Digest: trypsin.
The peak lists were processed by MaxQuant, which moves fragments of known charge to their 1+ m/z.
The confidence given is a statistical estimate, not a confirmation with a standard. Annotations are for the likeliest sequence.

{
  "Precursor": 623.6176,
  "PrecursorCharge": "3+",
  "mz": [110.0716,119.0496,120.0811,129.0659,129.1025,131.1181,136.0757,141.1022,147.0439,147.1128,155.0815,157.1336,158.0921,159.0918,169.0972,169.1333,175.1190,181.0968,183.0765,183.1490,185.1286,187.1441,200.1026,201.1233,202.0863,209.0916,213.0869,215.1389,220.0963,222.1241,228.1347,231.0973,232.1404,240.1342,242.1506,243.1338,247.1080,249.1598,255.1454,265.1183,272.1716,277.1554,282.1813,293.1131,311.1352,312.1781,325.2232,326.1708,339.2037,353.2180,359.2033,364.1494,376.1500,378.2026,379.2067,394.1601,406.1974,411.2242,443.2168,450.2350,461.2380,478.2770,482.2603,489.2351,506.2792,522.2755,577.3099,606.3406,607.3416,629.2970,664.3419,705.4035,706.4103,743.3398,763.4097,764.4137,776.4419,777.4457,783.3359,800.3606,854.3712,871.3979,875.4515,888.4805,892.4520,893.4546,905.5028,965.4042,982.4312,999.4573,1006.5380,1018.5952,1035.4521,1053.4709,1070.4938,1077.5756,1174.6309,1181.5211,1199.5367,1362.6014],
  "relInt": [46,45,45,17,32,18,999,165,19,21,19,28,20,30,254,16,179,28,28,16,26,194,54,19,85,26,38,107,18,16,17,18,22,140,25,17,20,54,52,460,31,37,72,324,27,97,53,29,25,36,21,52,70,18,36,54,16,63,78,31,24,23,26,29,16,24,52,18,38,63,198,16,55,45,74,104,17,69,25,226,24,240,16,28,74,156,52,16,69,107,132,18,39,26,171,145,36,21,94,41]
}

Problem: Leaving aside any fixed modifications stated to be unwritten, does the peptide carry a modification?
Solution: The answer is no.

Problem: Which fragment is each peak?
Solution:
m/z 175.12: y1 +R
m/z 312.18: y2 +H
m/z 443.22: y3 +M
m/z 629.30: y4 +W
m/z 743.34: y5 +N
m/z 800.36: y6 +G
m/z 871.40: y7 +A
m/z 999.46: y8 +Q
m/z 1070.49: y9 +A
m/z 1199.54: y10 +E
m/z 1362.60: y11 +Y
m/z 293.11: b2 +YE
m/z 394.16: b3 +T
m/z 158.09: y1-17
m/z 783.34: y6-17
m/z 854.37: y7-17
m/z 982.43: y8-17
m/z 1053.47: y9-17
m/z 1181.52: y10-18
m/z 376.15: b3-18
m/z 489.24: b4-18
m/z 265.12: a2
m/z 129.07: internal AG
m/z 187.14: internal TL-28
m/z 200.10: internal AQ
m/z 213.09: internal ET-18
m/z 215.14: internal TL
m/z 231.10: internal ET
m/z 249.16: internal LY-28
m/z 277.16: internal LY
m/z 364.15: internal YEA
m/z 378.20: internal TLY
m/z 406.20: internal LYE
m/z 110.07: immonium H
m/z 136.08: immonium Y
m/z 159.09: immonium W

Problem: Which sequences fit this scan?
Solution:
#1 YETLYEAQAGNWMHR - 0.99

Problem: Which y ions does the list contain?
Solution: y1, y2, y3, y4, y5, y6, y7, y8, y9, y10 and y11.